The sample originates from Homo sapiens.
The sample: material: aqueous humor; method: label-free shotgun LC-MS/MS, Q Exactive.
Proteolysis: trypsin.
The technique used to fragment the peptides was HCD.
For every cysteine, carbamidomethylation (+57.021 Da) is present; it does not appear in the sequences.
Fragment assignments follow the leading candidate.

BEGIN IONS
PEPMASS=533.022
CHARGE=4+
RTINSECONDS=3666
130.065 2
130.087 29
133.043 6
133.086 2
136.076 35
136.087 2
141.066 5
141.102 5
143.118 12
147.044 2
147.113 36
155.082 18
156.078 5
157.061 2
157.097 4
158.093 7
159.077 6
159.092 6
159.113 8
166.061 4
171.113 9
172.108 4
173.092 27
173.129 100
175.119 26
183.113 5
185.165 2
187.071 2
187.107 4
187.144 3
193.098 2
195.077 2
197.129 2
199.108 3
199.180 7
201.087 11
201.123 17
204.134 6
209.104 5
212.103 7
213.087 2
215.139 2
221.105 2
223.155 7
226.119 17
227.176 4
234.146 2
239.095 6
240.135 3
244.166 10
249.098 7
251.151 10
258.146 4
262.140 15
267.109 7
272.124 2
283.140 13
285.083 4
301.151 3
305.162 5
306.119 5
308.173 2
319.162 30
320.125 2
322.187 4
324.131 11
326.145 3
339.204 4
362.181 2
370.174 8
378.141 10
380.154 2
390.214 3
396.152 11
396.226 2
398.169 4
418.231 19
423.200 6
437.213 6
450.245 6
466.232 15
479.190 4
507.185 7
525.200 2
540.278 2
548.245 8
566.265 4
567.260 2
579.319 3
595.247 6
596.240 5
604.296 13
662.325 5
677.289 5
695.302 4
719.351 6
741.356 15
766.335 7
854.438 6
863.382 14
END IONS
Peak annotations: {"y1 +K": 147.113, "y2 +D": 262.140, "y3 +G": 319.162, "y4 +V": 418.231, "y6 +AD": 604.296, "y7 +H": 741.356, "y8 +L": 854.438, "y10²⁺ +PQ": 540.278, "b2 +AE": 201.087, "b7": 766.335, "y1-NH3": 130.087, "y3-H2O": 301.151, "a2": 173.092, "int DVG": 272.124, "int GPQ": 283.140, "int HLG": 308.173, "int LHA": 322.187, "int HAD": 324.131, "int PQL": 339.204, "int EEH-H2O": 378.141, "int EEH": 396.152, "int LGPQ": 396.226, "int HADV": 423.200, "int EHLG": 437.213, "int QLHA": 450.245, "int PQLHAD": 662.325}
Top candidate: AEEEHLGILGPQLHADVGDK with an M+1 precursor
Match probability: 0.90
Runners-up: none close
Share of listed intensity explained: 35% | Bonds covered: 10 of 19 | From protein: Ceruloplasmin (CP, P00450) | Residues the ladder does not order: A1-E2, E3-G7, I8-G10, P11-Q12, A15-D16